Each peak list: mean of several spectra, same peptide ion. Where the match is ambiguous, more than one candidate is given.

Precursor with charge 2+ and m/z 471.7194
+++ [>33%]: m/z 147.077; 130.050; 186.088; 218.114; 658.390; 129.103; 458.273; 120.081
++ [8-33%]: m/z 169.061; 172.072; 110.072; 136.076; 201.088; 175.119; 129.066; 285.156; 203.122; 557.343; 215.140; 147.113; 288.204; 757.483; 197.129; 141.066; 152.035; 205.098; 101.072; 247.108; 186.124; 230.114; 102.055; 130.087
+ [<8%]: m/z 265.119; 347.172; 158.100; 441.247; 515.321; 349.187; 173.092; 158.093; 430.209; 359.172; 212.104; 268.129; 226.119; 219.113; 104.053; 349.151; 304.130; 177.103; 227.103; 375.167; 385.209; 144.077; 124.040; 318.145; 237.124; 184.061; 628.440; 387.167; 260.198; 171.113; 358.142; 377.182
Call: GQYTAGFAQ, 99%
Matched intensity: 51%; From protein: Glucose-6-phosphate 1-dehydrogenase (zwf, P0AC53); Taxon: Escherichia coli; Stretches of unproven order: G1-Q2, T4-F7
Fragment ions: y(1) 147.077, y(1)-NH3 130.050, b(2) 186.088, y(2) 218.114, imm. F 120.081, b(2)-NH3 169.061, imm. Y 136.076, y(2)-NH3 201.088, y(1)-H2O 129.066, GF internal 205.098, imm. Q 101.072, YT-H2O internal 247.108, TAG internal 230.114, YT internal 265.119, y(3)-H2O 347.172, TA internal 173.092, a(2) 158.093, TAG-H2O internal 212.104, FA internal 219.113, b(3) 349.151, GF-CO internal 177.103, YT-CO internal 237.124, TAGF internal 377.182

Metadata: The sample under study is from Escherichia coli. Fragmentation mode: HCD.